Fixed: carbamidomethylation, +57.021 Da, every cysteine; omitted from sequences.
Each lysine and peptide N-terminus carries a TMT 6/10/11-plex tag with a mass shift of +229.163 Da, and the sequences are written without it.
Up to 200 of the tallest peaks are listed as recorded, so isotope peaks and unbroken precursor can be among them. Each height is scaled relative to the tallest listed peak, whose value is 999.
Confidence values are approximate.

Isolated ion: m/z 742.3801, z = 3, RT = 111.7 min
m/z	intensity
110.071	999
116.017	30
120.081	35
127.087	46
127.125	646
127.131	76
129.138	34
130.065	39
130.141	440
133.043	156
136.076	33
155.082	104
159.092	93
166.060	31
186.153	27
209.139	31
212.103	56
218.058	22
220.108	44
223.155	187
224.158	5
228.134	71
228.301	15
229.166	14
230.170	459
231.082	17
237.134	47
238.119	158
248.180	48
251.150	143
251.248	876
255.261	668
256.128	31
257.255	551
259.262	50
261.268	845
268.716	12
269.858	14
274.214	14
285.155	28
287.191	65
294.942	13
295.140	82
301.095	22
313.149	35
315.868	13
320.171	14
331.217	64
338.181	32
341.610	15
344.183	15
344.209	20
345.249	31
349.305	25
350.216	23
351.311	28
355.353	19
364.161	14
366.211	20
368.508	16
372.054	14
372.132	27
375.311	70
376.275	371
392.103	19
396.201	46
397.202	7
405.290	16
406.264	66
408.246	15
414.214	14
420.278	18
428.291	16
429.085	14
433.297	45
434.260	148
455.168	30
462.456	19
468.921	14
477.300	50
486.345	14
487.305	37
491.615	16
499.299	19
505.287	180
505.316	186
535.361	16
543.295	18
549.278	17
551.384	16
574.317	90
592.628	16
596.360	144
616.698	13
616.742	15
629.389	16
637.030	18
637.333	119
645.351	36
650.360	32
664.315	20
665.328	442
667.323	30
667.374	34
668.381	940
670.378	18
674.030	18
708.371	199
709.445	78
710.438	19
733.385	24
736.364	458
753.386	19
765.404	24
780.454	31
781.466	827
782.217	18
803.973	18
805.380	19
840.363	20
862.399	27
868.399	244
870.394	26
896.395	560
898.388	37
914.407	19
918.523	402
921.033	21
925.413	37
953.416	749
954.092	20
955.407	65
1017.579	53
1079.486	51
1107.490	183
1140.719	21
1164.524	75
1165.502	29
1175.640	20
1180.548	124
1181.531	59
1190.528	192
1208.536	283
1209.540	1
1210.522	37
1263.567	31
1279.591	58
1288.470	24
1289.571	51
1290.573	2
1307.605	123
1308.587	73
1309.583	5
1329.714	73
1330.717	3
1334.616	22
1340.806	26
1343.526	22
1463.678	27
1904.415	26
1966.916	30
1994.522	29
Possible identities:
1. GFACACGPGTVHLYEK (prob. 0.99)
Modifications: only the fixed ones
Molecular formula: C93[13C]8H155N23[15N]2O27S2
Stretches of unproven order: A3-C4, P8-G9
Assignments:
m/z 110.071: immonium H
m/z 668.381: y3
m/z 781.466: y4
m/z 953.416: b7
m/z 127.125: tag reporter
m/z 896.395: b6
m/z 230.170: intact tag
m/z 736.364: b5
m/z 665.328: b4
m/z 130.141: tag reporter
m/z 918.523: y5
m/z 376.275: y1
m/z 1208.536: b10
m/z 868.399: a6
m/z 708.371: a5
m/z 1190.528: b10-H2O
m/z 223.155: internal HL-CO
m/z 505.316: y2
m/z 1107.490: b9
m/z 238.119: internal PGT-H2O
m/z 133.043: immonium C(cam)
m/z 434.260: b2
m/z 251.150: internal HL
m/z 1180.548: a10
m/z 1307.605: b11
m/z 637.333: a4
m/z 155.082: internal GP
m/z 127.131: tag reporter
m/z 406.264: a2
m/z 287.191: b1
m/z 212.103: internal GPG
m/z 477.300: a3
m/z 237.134: internal VH
m/z 127.087: internal GP-CO
m/z 487.305: y2-H2O
m/z 313.149: internal GPGT
m/z 120.081: immonium F
m/z 129.138: tag reporter
m/z 136.076: immonium Y
m/z 338.181: internal TVH
m/z 209.139: internal VH-CO
m/z 256.128: internal PGT
m/z 372.132: internal CGPG
m/z 350.216: internal VHL
m/z 218.058: internal CG
m/z 392.103: internal CAC
m/z 414.214: internal HLY
m/z 320.171: internal TVH-H2O
m/z 224.158: internal HL-CO isotope
m/z 1209.540: b10 isotope

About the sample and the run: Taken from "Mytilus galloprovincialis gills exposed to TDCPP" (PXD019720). Biological source: Mytilus galloprovincialis. Sample conditions: run type: fraction series; material: gills; mixed conditions: control, solvent control (acetone) and TDCPP 10 µg/L at 7 and 28 days; extract: high pH reversed-phase peptide fraction; fraction: fraction 6. Digestion was done with trypsin. Run on LTQ Orbitrap Elite.